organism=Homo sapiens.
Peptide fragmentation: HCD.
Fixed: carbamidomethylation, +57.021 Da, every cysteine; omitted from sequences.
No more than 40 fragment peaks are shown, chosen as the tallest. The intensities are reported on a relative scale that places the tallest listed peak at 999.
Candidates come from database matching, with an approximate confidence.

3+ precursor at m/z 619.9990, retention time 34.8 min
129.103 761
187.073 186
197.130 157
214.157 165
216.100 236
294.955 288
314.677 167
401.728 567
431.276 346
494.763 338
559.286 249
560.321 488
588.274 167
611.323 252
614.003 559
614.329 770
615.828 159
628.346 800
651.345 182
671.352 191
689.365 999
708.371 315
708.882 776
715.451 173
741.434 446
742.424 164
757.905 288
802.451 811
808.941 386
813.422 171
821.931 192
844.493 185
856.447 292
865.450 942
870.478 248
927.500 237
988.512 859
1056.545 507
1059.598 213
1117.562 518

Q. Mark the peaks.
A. y1-H2O at 129.10; EG internal at 187.07; SQ internal at 216.10; b6++ at 314.68; y6++ at 401.73; y3 at 431.28; y8++ at 494.76; y9++ at 559.29; y4 at 560.32; b6-NH3 at 611.32; p-H2O+++ at 614.00; p-NH3+++ at 614.33; y10++ at 615.83; b6 at 628.35; y11++ at 651.35; y5-H2O at 671.35; y5 at 689.37; y12++ at 708.37; b7 at 741.43; y13++ at 757.91; y6 at 802.45; y14-NH3++ at 813.42; y14++ at 821.93; b15++ at 856.45; y15++ at 865.45; b8 at 870.48; b9 at 927.50; y8 at 988.51; b10 at 1056.55; y9 at 1117.56

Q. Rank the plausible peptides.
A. KSQVNALEGELEEQRK
Estimated confidence: 0.99

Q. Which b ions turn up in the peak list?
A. b6, b7, b8, b9, b10 and b15.

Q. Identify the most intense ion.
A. The signal at m/z 689.365 corresponds to y5, namely the last 5 residues (EEQRK), charge 1+.

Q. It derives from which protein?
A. Huntingtin-interacting protein 1-related protein (HIP1R, O75146), residues 385 to 400.

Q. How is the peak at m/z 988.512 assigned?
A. For m/z 988.512, the assignment is y8: the last 8 residues (GELEEQRK), charge 1+.